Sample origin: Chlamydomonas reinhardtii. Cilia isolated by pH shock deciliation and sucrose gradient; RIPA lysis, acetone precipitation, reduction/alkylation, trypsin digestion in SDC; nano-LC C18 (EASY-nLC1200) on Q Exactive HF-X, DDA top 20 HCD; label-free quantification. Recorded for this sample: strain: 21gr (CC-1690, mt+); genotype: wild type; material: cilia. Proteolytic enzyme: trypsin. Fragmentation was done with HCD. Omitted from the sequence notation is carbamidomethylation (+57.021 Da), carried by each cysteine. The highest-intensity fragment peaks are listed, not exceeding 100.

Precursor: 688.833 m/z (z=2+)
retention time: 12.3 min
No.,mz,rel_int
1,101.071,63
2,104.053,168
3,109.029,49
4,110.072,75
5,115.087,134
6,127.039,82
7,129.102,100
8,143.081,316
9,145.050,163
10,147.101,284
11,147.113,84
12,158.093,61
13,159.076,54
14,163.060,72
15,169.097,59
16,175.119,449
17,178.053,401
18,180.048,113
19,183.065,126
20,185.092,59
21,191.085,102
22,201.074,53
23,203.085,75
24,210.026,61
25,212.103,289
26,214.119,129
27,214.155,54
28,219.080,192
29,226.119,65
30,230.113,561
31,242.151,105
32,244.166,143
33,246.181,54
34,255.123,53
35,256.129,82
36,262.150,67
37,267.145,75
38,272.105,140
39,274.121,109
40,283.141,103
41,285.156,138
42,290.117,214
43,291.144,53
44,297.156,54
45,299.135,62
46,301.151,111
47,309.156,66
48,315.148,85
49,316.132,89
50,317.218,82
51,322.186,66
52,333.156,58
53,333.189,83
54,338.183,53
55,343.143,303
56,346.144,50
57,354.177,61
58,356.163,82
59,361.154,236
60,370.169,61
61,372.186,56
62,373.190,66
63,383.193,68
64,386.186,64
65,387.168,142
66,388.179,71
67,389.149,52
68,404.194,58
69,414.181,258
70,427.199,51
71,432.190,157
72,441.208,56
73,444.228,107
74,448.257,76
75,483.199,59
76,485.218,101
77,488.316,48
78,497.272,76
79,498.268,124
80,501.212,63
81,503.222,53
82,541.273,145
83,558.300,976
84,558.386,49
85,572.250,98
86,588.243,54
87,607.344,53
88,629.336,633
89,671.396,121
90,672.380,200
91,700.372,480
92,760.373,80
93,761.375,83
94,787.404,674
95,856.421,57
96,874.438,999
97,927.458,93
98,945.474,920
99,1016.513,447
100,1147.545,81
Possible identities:
#1 AASMAASSAAPGAASR (confidence 99%)
Share of listed intensity explained: 64%
From protein: Uncharacterized protein (CHLRE_16g682850v5, A0A2K3CUY1)
Position in protein: 515-530
Organism: Chlamydomonas reinhardtii
Measured neutral mass: 1375.651 Da
Fragment ions:
104.05 imm(M)
115.09 a2
143.08 b2
158.09 y1-17
159.08 int AS
169.10 int AP
175.12 y1
191.09 int SM-28
203.09 int MA
212.10 b3-18
219.08 int SM
226.12 int APG
230.11 b3
262.15 y2
272.11 int ASM-18
274.12 int MAA
290.12 int ASM
297.16 int AAPG
333.19 y3
343.14 b4-18
361.15 b4
404.19 a5
414.18 b5-18
432.19 b5
485.22 b6-18
541.27 y6-17
558.30 y6
572.25 b7-18
629.34 y7
700.37 y8
787.40 y9
856.42 y10-18
874.44 y10
927.46 y11-18
945.47 y11
1016.51 y12
1147.55 y13